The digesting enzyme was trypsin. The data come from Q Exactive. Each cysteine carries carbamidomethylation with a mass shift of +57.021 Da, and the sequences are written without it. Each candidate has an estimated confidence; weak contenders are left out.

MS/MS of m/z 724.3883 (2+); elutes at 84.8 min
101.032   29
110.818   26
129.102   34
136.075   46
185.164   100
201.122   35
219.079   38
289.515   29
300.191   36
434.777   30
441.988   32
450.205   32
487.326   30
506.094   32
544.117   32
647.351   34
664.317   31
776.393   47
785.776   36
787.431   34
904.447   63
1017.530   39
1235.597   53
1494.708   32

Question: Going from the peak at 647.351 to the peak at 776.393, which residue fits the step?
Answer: The residue mass of glutamate (E) is 129.043, which matches the gap of 129.042.

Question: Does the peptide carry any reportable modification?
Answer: Negative.

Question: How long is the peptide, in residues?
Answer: A total of 13 residues.

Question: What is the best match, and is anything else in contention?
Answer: VISMLQECGALVK
Confidence: 99%

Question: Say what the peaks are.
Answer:
129.102,y1-H2O
185.164,a2
201.122,int. IS
219.079,int. SM
300.191,b3
487.326,y5
647.351,y6
776.393,y7
904.447,y8
1017.530,y9
1235.597,y11

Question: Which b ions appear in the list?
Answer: b3.

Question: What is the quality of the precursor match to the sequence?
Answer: Taking 724.3860 as the calculated m/z, the error equals +3.2 ppm.

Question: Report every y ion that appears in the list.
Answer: y5, y6, y7, y8, y9 and y11.